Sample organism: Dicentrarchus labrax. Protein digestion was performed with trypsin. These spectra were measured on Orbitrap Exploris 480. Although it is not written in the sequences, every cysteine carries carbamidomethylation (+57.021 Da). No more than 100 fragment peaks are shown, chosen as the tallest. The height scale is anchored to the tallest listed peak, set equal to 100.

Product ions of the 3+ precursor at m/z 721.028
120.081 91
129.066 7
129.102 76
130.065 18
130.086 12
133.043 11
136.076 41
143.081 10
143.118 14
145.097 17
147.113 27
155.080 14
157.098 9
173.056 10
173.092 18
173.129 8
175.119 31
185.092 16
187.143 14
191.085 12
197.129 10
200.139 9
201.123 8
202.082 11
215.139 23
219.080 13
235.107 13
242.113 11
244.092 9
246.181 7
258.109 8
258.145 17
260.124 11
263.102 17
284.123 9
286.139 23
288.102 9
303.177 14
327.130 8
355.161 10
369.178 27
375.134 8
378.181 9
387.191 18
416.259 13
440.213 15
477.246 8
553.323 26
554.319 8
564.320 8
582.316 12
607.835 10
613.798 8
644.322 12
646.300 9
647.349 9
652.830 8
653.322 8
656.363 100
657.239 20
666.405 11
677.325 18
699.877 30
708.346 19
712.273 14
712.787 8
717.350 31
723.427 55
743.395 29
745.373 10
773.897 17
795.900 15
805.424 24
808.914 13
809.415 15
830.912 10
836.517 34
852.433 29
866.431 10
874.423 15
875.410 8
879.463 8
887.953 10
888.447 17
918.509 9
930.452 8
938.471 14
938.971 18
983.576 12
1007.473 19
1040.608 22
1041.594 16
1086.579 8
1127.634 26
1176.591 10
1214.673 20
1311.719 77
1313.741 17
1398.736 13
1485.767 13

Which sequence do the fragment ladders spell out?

The precursor has m/z 721.028 and charge 3+, which gives a neutral mass of 2160.062 Da.

Reading the y ions from the C-terminus, with water plus a proton (19.018) as the start:
y1 175.119: +156.101 = R
y2 303.177: +128.058 = Q
y3 416.259: +113.082 = L/I
y4 553.323: +137.064 = H
y5 666.405: +113.082 = L/I
y6 723.427: +57.022 = G
y7 836.517: +113.090 = L/I
y8 983.576: +147.059 = F
y9 1040.608: +57.032 = G
y10 1127.634: +87.026 = S
y11 1214.673: +87.039 = S
y12 1311.719: +97.046 = P
y13 1398.736: +87.017 = S
y14 1485.767: +87.031 = S
From the last y ion up to MH+: 675.30 = residues not identified by this step

b series, reading in from the N-terminus, initial value a proton (1.007):
b2 173.056: +172.049 = maybe D + G; order not shown
b3 286.139: +113.083 = L/I
b4 387.191: +101.052 = T

The complement of y 1485.767 lies 289.12 from b 387.191: residues not identified by this step

Reading, N- to C-terminus: {172.049}LT{289.12}SSPSSGFLGLHLQR (unresolved stretches are given as masses). L stands for leucine or isoleucine, which have the same mass.

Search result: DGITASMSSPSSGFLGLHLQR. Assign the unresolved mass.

Gap 172.049 -> DG (172.048)
Gap 289.12 -> ASM (289.110)
Peptide mass: 2160.063 Da (calculated).

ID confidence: 0.99
Fragment matches: y12 2+ (656.363); imm F (120.081); y12 (1311.719); y6 (723.427); y7 (836.517); y1 (175.119); y13 2+ (699.877); y14 2+ (743.395); y16 2+ (852.433); b4-H2O (369.178); y4 (553.323); y10 (1127.634); int IT (215.139); b3 (286.139); y9 (1040.608); y11 (1214.673); b4 (387.191); int TA (173.092); y18 2+ isotope (938.971); a3 (258.145); int TA-CO (145.097); y17 2+ isotope (888.447); int SP (185.092); y15 2+ isotope (809.415); b5-H2O (440.213); int TA-H2O (155.080); y18 2+ (938.471); int IT-CO (187.143); y2 (303.177); y3 (416.259); int SM (219.080); y15 2+ (808.914); y14 (1485.767); y13 (1398.736); int SM-CO (191.085); y8 (983.576); int TAS (260.124); int TAS-H2O (242.113); y5 (666.405); b2 (173.056); y17 2+ (887.953); y11 2+ (607.835); int IT-H2O (197.129); int SP-CO (157.098); y12-H2O 2+ (647.349); y10 2+ (564.320)